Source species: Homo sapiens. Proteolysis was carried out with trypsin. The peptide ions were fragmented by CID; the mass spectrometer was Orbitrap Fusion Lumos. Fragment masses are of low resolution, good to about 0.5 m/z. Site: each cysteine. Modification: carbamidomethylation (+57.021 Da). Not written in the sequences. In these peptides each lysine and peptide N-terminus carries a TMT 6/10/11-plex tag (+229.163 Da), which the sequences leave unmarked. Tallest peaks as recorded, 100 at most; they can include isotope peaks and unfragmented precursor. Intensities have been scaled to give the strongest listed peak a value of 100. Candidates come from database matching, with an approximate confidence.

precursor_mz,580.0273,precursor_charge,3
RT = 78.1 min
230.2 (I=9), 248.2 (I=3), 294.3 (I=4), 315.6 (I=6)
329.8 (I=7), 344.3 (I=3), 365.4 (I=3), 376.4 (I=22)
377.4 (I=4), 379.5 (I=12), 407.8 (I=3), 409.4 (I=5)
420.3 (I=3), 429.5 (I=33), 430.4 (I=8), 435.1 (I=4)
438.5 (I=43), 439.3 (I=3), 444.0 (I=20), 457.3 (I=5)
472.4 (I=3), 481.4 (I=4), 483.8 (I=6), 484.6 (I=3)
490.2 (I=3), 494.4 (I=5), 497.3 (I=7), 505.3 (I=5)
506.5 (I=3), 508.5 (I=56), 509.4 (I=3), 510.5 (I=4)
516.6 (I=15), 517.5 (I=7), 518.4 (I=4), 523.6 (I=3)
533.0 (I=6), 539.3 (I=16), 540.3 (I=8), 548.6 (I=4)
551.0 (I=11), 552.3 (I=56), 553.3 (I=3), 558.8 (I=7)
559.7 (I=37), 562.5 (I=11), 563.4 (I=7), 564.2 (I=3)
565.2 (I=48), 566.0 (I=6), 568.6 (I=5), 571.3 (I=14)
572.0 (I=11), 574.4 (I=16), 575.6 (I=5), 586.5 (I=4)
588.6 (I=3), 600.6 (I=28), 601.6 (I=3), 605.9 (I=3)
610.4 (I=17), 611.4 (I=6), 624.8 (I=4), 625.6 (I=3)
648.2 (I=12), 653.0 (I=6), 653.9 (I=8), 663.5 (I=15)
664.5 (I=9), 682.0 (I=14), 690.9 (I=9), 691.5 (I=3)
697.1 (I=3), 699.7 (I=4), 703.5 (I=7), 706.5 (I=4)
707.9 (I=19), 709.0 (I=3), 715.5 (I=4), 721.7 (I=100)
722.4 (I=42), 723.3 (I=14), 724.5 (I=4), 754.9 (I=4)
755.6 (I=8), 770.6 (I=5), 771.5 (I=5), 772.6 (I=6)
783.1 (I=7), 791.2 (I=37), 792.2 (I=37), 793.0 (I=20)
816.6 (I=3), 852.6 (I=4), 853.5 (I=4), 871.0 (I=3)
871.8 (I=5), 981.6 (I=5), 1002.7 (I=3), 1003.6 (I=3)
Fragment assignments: y1 +K 376.4 | y2 +Y 539.3 | y3 +A 610.4 | y6 +EEL 981.6 | b3^2 +KAV 379.5 | b4^2 +E 444.0 | b5^2 +E 508.5 | b6^2 +L 565.2 | b7^2 +A 600.6 | b8^2 +Y 682.0 | a1 559.7 | prec-18^3 574.4 | y1 13C 377.4 | y2 13C 540.3 | y3 13C 611.4
Proposed sequence: KAVEELAYK
Confidence in the match: very high
Molecular formula: C72[13C]12H139N14[15N]3O21 | Intensity explained: 28% | Cleavages seen: 6 of 8 | From protein: BUD13 homolog (BUD13, Q9BRD0) | Observed mass: 1737.060 Da | Order taken from the database: K1-V3